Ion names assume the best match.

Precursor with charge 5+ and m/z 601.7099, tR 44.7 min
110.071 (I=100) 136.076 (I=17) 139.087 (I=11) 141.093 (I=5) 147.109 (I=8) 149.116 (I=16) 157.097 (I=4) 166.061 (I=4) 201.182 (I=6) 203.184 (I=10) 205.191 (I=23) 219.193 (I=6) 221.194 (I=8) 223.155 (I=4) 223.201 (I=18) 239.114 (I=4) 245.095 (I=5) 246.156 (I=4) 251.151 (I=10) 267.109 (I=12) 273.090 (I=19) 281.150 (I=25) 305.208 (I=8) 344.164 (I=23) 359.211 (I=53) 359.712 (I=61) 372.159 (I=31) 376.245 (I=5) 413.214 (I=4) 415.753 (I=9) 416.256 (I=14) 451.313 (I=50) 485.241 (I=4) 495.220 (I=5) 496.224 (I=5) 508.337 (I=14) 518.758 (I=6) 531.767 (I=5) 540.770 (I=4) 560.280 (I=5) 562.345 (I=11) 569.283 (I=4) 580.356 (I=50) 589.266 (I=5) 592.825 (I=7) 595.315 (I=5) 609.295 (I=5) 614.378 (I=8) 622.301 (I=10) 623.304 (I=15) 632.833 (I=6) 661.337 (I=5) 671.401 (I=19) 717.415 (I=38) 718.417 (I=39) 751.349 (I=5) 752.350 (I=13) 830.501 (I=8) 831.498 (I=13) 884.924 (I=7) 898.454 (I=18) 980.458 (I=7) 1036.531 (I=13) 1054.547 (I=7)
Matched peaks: y1 at 451.313 | y2 at 614.378 | b1 at 376.245 | b6 at 1036.531 | b6^2 at 518.758 | b7^2 at 569.283 | b9^2 at 661.337 | b14^3 at 609.295 | b7-H2O^2 at 560.280 | Imm-H at 110.071 | Imm-Y at 136.076
Match: [iTRAQ8plex]-AHVD[Carbamidomethyl]DHTLASSNTDFAFSLYK[iTRAQ8plex] (confidence 10%); [iTRAQ8plex]-AHVDD[Carbamidomethyl]HTLASSNTDFAFSLYK[iTRAQ8plex] (confidence 10%); [iTRAQ8plex]-AH[Carbamidomethyl]VDDHTLASSNTDFAFSLYK[iTRAQ8plex] (confidence 10%); [iTRAQ8plex]-AHVDDH[Carbamidomethyl]TLASSNTDFAFSLYK[iTRAQ8plex] (confidence 10%)
Precursor neutral mass: 3003.513 Da

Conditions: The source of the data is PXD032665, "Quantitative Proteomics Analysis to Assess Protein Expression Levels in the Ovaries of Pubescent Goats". Taxonomy: Capra hircus. The sample: strain: Anhui white goat; material: ovary; itraq mix: prepubertal and pubertal ovaries. The peptides come from proteins digested with trypsin. Measured on Q Exactive HF.